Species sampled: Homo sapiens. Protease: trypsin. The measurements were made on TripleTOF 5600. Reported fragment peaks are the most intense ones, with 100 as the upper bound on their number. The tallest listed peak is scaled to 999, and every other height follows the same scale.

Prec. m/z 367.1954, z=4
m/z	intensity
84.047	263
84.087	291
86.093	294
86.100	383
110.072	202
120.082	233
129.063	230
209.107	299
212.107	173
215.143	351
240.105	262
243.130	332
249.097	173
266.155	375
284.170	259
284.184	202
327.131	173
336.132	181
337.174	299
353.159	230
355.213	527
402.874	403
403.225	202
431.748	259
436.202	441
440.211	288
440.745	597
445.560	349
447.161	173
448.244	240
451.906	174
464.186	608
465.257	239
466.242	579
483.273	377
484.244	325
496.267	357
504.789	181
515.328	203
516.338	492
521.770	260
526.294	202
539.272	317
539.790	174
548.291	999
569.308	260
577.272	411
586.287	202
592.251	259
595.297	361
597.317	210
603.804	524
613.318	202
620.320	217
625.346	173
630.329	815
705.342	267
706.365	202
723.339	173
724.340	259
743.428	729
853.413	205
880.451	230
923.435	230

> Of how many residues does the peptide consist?
It has 12 residues.

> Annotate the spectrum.
284.170 y2+, 355.213 y3+, 483.273 y4+, 630.329 y5+, 743.428 y6+, 440.745 y7++, 548.291 y9++, 243.130 b2+, 586.287 b5+, 723.339 b6+, 465.257 y4-H2O+, 466.242 y4-NH3+, 613.318 y5-NH3+, 496.267 y8-NH3++, 539.272 y9-H2O++, 603.804 y10-NH3++, 440.211 b4-H2O+, 705.342 b6-H2O+, 215.143 a2+, 353.159 int(SQH), 86.093 immonium L/I, 110.072 immonium H, 120.082 immonium F

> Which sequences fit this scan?
IEQSQHLFQAHK
Chance of being right: 0.99

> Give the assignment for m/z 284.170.
Assignment for m/z 284.170: y2+, i.e. the last 2 residues (HK), charge 1+.

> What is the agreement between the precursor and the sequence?
By calculation the m/z is 367.1941, which means an error of +3.5 ppm.

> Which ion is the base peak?
Ion y9++ is the peak at m/z 548.291: the last 9 residues (SQHLFQAHK), charge 2+.